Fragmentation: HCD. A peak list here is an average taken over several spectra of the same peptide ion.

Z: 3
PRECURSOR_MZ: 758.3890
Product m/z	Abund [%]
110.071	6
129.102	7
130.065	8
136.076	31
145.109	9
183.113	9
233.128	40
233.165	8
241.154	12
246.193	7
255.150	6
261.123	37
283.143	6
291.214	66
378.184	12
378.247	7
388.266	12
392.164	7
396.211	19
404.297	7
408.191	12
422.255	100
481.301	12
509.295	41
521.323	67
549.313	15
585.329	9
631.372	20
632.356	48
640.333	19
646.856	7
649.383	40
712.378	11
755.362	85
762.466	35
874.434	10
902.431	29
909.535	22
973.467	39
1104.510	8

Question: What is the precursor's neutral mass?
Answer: M = (m/z − 1.00728) × 3 = 2272.145 Da.

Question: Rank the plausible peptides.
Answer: (itraq4)-HNIMDFAMPYFIQVMK(itraq4)
Probability correct: 99%

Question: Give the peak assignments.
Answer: {"immonium H": 110.07, "immonium Y": 136.08, "tag ion": 145.11, "int(PY-CO)": 233.13, "b3++": 255.15, "int(PY)": 261.12, "y1": 291.21, "b5++": 378.18, "int(MPY)": 392.16, "b2": 396.21, "int(PYF)": 408.19, "y2": 422.26, "a3": 481.30, "b3": 509.30, "y3": 521.32, "y8++": 585.33, "y4-H2O": 631.37, "y4-NH3": 632.36, "b4": 640.33, "y4": 649.38, "b5": 755.36, "y5": 762.47, "a6": 874.43, "b6": 902.43, "y6": 909.54, "b7": 973.47, "b8": 1104.51}

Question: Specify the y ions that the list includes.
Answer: y1, y2, y3, y4, y5, y6 and y8.

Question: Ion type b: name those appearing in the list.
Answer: b2, b3, b4, b5, b6, b7 and b8.